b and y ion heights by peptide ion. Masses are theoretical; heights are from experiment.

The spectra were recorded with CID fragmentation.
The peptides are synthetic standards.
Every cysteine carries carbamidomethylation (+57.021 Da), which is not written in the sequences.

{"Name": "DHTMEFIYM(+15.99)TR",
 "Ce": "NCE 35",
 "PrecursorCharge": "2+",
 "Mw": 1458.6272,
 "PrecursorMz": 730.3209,
 "Mz": [253.0931, 276.1666, 350.1783, 354.1408, 381.1498, 423.2020, 485.1813, 488.2339, 519.2235, 586.2654, 604.2780, 614.2239, 643.2650, 672.8074, 699.3494, 761.2923, 846.4178, 874.3763, 975.4604, 1037.4397, 1106.5009, 1184.4751, 1207.5486, 1285.5228],
 "i": [48, 6, 1, 20, 1, 15, 10, 1, 1, 62, 2, 40, 2, 40, 50, 29, 75, 41, 65, 16, 79, 9, 100, 5],
 "ion": ["b(2)", "y(2)", "y(5) 2+", "b(3)", "b(6) 2+", "y(3)", "b(4)", "y(7) 2+", "b(8) 2+", "y(4)", "y(9) 2+", "b(5)", "b(10) 2+", "y(10) 2+", "y(5)", "b(6)", "y(6)", "b(7)", "y(7)", "b(8)", "y(8)", "b(9)", "y(9)", "b(10)"]}

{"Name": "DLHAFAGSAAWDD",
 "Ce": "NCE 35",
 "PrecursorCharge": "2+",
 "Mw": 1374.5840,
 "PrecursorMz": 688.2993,
 "Mz": [229.1183, 249.0717, 328.1635, 356.6743, 366.1772, 400.1903, 435.1510, 437.2143, 471.2274, 506.1881, 564.2671, 574.2438, 577.2253, 584.2827, 621.7805, 630.7858, 655.3198, 664.2573, 712.3413, 721.2787, 792.3159, 799.3734, 870.4105, 939.3843, 941.4476, 1010.4214, 1127.5269, 1147.4803],
 "i": [2, 11, 3, 1, 1, 3, 13, 5, 4, 11, 33, 42, 11, 22, 100, 63, 24, 10, 4, 6, 8, 10, 15, 5, 45, 1, 26, 6],
 "ion": ["b(2)", "y(2)", "b(6) 2+", "b(7) 2+", "b(3)", "b(8) 2+", "y(3)", "b(4)", "b(10) 2+", "y(4)", "b(11) 2+", "y(11) 2+", "y(5)", "b(5)", "b(12) 2+", "y(12) 2+", "b(6)", "y(6)", "b(7)", "y(7)", "y(8)", "b(8)", "b(9)", "y(9)", "b(10)", "y(10)", "b(11)", "y(11)"]}

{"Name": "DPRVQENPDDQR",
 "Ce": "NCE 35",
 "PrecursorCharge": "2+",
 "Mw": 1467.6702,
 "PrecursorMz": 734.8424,
 "Mz": [303.1775, 369.1881, 372.6672, 418.2045, 420.2039, 468.2565, 526.2438, 533.2314, 550.7520, 583.7573, 596.3151, 628.8026, 630.2842, 647.7866, 725.3577, 744.3271, 839.4006, 873.3697, 936.4534, 1001.4283, 1051.4803, 1100.4967, 1166.5072, 1294.5658],
 "i": [81, 1, 1, 16, 1, 1, 1, 1, 1, 1, 1, 7, 3, 1, 9, 12, 1, 1, 20, 1, 100, 2, 25, 1],
 "ion": ["y(2)", "b(3)", "y(6) 2+", "y(3)", "b(7) 2+", "b(4)", "b(9) 2+", "y(4)", "y(9) 2+", "b(10) 2+", "b(5)", "y(10) 2+", "y(5)", "b(11) 2+", "b(6)", "y(6)", "b(7)", "y(7)", "b(8)", "y(8)", "b(9)", "y(9)", "b(10)", "b(11)"]}

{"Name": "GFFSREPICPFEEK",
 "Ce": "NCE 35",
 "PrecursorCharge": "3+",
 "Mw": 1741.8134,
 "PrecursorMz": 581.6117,
 "Mz": [203.1026, 205.0972, 276.1554, 298.1530, 325.1632, 352.1656, 362.6743, 405.1786, 405.1980, 411.2007, 439.1976, 461.7206, 467.7427, 510.2469, 547.7581, 552.2664, 574.7682, 595.2987, 596.2844, 649.3192, 652.8188, 669.8186, 696.3348, 724.3413, 734.3399, 769.8690, 798.8612, 809.3498, 821.3940, 843.4033, 922.4339, 934.4781, 1019.4866, 1094.5088, 1148.5293],
 "i": [1, 5, 1, 1, 2, 3, 1, 8, 8, 2, 1, 1, 9, 4, 20, 1, 1, 1, 1, 15, 3, 1, 27, 2, 2, 100, 1, 12, 1, 1, 1, 3, 1, 1, 1],
 "ion": ["y(3) 2+", "b(2)", "y(2)", "b(5) 2+", "y(5) 2+", "b(3)", "b(6) 2+", "y(6) 2+", "y(3)", "b(7) 2+", "b(4)", "y(7) 2+", "b(8) 2+", "y(8) 2+", "b(9) 2+", "y(4)", "y(9) 2+", "b(5)", "b(10) 2+", "y(5)", "y(10) 2+", "b(11) 2+", "y(11) 2+", "b(6)", "b(12) 2+", "y(12) 2+", "b(13) 2+", "y(6)", "b(7)", "y(13) 2+", "y(7)", "b(8)", "y(8)", "b(9)", "y(9)"]}